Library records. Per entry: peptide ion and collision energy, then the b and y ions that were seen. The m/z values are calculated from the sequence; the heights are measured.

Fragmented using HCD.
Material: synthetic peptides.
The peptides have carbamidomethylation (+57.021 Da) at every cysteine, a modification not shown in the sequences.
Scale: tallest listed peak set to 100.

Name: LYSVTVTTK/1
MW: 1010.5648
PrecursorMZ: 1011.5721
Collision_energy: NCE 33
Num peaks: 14
147.113 17 y1
248.160 25 y2
277.155 52 b2
349.208 100 y3
364.187 61 b3
448.277 60 y4
463.255 10 b4
549.324 81 y5
564.303 30 b5
648.393 23 y6
663.371 12 b6
735.425 34 y7
764.419 8 b7
898.488 8 y8

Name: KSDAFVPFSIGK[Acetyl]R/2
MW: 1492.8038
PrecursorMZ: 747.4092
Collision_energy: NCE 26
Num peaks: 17
175.119 2 y1
216.134 2 b2
331.161 5 b3
402.198 4 b4
402.246 3 y3
549.267 10 b5
602.362 3 y5
648.335 40 b6
749.430 2 y6
846.483 100 y7
892.456 2 b8
945.552 19 y8
1092.620 12 y9
1163.657 7 y10
1278.684 7 y11
1319.699 2 b12
1365.716 12 y12

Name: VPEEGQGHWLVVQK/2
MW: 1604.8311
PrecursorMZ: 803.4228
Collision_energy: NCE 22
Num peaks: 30
147.113 5 y1
197.128 6 b2
275.171 20 y2
326.171 5 b3
374.240 28 y3
455.214 8 b4
473.308 11 y4
567.272 9 b10++
576.320 5 y10++
586.392 7 y5
616.807 13 b11++
640.294 9 b6
640.841 15 y11++
666.341 9 b12++
697.315 2 b7
705.362 15 y12++
730.370 30 b13++
753.889 100 y13++
772.472 8 y6
834.374 11 b8
909.531 8 y7
966.552 13 y8
1020.453 6 b9
1133.537 17 b10
1151.632 16 y10
1232.606 32 b11
1280.675 6 y11
1331.674 30 b12
1409.717 12 y12
1459.733 7 b13

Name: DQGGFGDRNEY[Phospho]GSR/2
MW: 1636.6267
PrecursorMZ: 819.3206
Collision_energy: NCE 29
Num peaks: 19
175.119 10 y1
244.093 5 b2
319.172 2 y3
358.136 2 b4
481.198 26 y7++
562.202 15 y4
567.222 9 y9++
640.756 3 y10++
669.267 11 y11++
677.253 7 b7
691.245 3 y5
697.778 29 y12++
761.807 100 y13++
805.288 7 y6
833.354 6 b8
961.389 17 y7
1076.416 15 y8
1319.469 2 b11
1463.522 2 b13

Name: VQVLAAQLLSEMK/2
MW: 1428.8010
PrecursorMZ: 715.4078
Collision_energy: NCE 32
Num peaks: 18
147.113 4 y1
228.134 100 b2
278.153 7 y2
327.203 35 b3
407.196 3 y3
440.287 3 b4
494.228 19 y4
511.324 2 b5
582.361 1 b6
607.312 11 y5
710.420 1 b7
720.396 10 y6
823.504 1 b8
848.455 9 y7
919.492 26 y8
990.529 39 y9
1103.613 41 y10
1202.681 41 y11